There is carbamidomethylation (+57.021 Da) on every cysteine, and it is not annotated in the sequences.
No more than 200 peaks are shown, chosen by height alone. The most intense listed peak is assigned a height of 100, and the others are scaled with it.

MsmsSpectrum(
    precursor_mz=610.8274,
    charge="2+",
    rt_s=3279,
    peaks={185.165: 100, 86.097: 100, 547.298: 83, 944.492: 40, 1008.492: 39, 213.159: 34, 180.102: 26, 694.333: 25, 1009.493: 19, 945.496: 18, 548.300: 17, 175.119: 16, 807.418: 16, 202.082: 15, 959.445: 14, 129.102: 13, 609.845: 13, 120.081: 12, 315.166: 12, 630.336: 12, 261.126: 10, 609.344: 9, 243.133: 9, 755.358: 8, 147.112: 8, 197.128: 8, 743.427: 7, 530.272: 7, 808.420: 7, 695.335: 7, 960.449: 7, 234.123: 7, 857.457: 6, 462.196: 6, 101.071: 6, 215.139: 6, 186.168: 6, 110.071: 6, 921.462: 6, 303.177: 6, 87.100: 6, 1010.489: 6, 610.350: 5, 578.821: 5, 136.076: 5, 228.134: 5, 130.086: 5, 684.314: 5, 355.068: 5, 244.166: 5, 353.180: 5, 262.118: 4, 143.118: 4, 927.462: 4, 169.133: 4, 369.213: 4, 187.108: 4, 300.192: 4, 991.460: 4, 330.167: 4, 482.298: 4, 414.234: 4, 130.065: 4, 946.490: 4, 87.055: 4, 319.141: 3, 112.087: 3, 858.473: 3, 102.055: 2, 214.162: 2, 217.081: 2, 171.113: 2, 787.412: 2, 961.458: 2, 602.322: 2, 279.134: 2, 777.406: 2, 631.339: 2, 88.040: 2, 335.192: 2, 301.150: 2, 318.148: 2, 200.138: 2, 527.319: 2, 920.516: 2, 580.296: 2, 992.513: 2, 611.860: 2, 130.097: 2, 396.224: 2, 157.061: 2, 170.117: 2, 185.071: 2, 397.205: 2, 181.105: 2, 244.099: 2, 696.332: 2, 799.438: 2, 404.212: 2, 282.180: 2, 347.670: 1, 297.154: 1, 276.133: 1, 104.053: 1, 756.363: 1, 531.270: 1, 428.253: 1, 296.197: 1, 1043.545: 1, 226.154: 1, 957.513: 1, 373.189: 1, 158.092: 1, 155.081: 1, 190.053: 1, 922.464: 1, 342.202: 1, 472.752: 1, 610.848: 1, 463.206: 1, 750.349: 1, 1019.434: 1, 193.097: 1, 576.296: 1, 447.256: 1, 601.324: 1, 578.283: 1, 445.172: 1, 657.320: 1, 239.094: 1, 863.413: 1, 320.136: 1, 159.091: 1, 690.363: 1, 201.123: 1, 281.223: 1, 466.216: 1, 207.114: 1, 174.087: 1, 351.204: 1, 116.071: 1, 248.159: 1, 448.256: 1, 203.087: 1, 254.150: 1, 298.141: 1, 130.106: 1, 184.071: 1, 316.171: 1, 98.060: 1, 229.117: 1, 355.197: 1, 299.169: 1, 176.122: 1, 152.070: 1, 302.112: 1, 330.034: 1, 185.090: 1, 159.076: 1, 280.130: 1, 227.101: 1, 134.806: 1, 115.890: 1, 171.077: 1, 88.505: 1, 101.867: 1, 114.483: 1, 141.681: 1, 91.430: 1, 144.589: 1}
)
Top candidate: LVSNLM[Oxidation]PFQR
Confidence: almost certain
Molecular formula: C54H89N15O15S
Mass error: +1.6 ppm
Bonds covered: 7 of 9
Source protein: SWI/SNF-related matrix-associated actin-dependent regulator of chromatin subfamily A-like protein 1 (SMARCAL1, Q9NZC9)
Protein positions: 432-441
Species: Homo sapiens
Neutral mass: 1219.640 Da
Fragment ions: [(175.119, "y1"), (303.177, "y2"), (547.298, "y4"), (694.333, "y5"), (347.670, "y5++"), (807.418, "y6"), (404.212, "y6++"), (921.462, "y7"), (1008.492, "y8"), (213.159, "b2"), (300.192, "b3"), (414.234, "b4"), (527.319, "b5"), (158.092, "y1-NH3"), (530.272, "y4-NH3"), (630.336, "y5-CH4SO"), (857.457, "y7-CH4SO"), (944.492, "y8-CH4SO"), (991.460, "y8-NH3"), (282.180, "b3-H2O"), (396.224, "b4-H2O"), (397.205, "b4-NH3"), (657.320, "b6-NH3"), (185.165, "a2"), (174.087, "int. SN-CO"), (184.071, "int. SN-H2O"), (187.108, "int. VS"), (200.138, "int. NL-CO"), (202.082, "int. SN"), (228.134, "int. NL"), (276.133, "int. FQ"), (297.154, "int. SNL-H2O"), (301.150, "int. VSN"), (315.166, "int. SNL"), (373.189, "int. PFQ"), (86.097, "imm. L/I"), (87.055, "imm. N"), (101.071, "imm. Q"), (104.053, "imm. M"), (112.087, "imm. R-NH3"), (120.081, "imm. F"), (87.100, "imm. L/I iso1"), (176.122, "y1 iso1"), (186.168, "a2 iso1"), (203.087, "int. SN iso1"), (214.162, "b2 iso1"), (316.171, "int. SNL iso1"), (548.300, "y4 iso1"), (631.339, "y5-CH4SO iso1"), (695.335, "y5 iso1"), (696.332, "y5 iso2"), (808.420, "y6 iso1"), (922.464, "y7 iso1"), (945.496, "y8-CH4SO iso1"), (1009.493, "y8 iso1"), (1010.489, "y8 iso2")]
Further peaks fit a co-eluting peptide: LM[Oxidation]GFASFDSTK, charge 2, m/z 610.29; its peaks: y1 147.112, y2 248.159, b2 261.126, b3 318.148, y3 335.192, y6 684.314, y7 755.358, y9 959.445

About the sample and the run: This one is from Homo sapiens. Recorded for this sample: method: label-free. Cleavage enzyme: trypsin. The technique used to fragment the peptides was HCD.